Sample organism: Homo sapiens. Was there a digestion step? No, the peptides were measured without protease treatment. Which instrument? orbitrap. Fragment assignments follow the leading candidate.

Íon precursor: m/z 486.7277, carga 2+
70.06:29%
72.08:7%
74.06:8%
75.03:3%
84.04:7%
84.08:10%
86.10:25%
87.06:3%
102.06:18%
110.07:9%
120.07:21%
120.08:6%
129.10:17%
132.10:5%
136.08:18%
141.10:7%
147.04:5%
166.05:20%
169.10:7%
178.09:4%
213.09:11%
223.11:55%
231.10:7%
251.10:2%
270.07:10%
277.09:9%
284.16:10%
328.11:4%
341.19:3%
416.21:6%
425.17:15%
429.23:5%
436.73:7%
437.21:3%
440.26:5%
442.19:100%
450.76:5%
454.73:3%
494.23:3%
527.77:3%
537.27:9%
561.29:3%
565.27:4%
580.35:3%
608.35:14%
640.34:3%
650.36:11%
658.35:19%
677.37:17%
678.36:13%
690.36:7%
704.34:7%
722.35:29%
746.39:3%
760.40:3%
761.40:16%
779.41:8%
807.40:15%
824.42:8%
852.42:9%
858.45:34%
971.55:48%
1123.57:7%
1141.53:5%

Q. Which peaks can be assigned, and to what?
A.
Imm-E-H2O: 84.04
Imm-L/I: 86.10
Imm-E: 102.06
Imm-Y: 136.08
y(1): 166.05
a(2): 223.11
y(2)-CH4SO: 231.10
b(2): 251.10
y(2)-H2O: 277.09
b(4): 494.23
a(5): 537.27
b(5): 565.27
a(6): 650.36
y(6)-CH4SO: 658.35
b(6): 678.36
y(6)-H2O: 704.34
y(6): 722.35
a(7): 779.41
b(7): 807.40

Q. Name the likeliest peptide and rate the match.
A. SYSRALEM(ox), probability 0.98

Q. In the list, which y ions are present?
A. y1 and y6.

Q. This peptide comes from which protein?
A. Tetratricopeptide repeat protein 1 (TTC1, Q99614), residues 138 to 145.